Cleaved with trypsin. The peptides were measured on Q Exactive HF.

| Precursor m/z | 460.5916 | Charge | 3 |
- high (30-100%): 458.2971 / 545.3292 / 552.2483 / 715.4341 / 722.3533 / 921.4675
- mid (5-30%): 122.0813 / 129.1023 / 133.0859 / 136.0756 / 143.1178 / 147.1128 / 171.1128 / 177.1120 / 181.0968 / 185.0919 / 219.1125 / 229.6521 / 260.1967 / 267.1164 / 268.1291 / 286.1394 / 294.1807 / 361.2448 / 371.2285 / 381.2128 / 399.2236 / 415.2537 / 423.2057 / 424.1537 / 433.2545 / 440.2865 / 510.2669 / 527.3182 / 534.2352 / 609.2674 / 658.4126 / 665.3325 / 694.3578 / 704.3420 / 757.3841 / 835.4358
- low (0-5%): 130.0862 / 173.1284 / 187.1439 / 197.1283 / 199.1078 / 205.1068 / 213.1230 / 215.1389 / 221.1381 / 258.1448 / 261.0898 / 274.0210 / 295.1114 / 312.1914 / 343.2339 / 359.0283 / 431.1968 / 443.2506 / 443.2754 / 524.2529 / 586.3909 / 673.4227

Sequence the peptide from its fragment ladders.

The 3+ precursor at m/z 460.5916 corresponds to a neutral mass of 1378.753 Da.

The y series goes from the C-terminus, and its starting value is water plus a proton (19.018):
y1 147.1128: +128.0950 = K
y2 260.1967: +113.0839 = L/I
y3 361.2448: +101.0481 = T
y4 458.2971: +97.0523 = P
y5 545.3292: +87.0321 = S
y6 658.4126: +113.0834 = L/I
y7 715.4341: +57.0215 = G
Beyond the last y ion, up to the whole peptide (MH+): 664.33 = a gap, left open

We read the b series from the N-terminus, starting from a proton (1.007):
b? 423.2057: +422.1984 = a gap, left open
b? 552.2483: +129.0426 = E
b? 665.3325: +113.0842 = L/I
b? 722.3533: +57.0208 = G
b? 835.4358: +113.0825 = L/I

From these steps alone: <gap 422.1984>ELGLSPTLK. L stands for leucine or isoleucine, which have the same mass.

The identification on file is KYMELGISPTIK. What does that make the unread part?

The gap of 422.1984 is KYM, calculated 422.199.
Its calculated mass is 1378.753 Da, and the precursor gives 1378.753.

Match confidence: 99%
Marked peaks:
ion	m/z
y1-H2O	129.1023
y1-NH3	130.0862
Y immonium	136.0756
int(LG-CO)	143.1178
y1	147.1128
int(LG)	171.1128
int(PT-H2O)	181.0968
int(SP)	185.0919
int(TI-CO)	187.1439
int(TI-H2O)	197.1283
int(PT)	199.1078
int(TI)	215.1389
y4-NH3++	221.1381
y4++	229.6521
int(GIS)	258.1448
y2	260.1967
int(ME)	261.0898
int(YM-CO)	267.1164
int(SPT-H2O)	268.1291
int(SPT)	286.1394
int(PTI-H2O)	294.1807
int(YM)	295.1114
int(PTI)	312.1914
y3-H2O	343.2339
y3	361.2448
int(LGIS)	371.2285
int(ISPT)	399.2236
b3	423.2057
int(YME)	424.1537
int(MELG)	431.1968
y4-H2O	440.2865
y4	458.2971
b9++	510.2669
a4	524.2529
y5-H2O	527.3182
b4-H2O	534.2352
y5	545.3292
b4	552.2483
y6	658.4126
b5	665.3325
a6	694.3578
b6-H2O	704.3420
y7	715.4341
b6	722.3533
b7	835.4358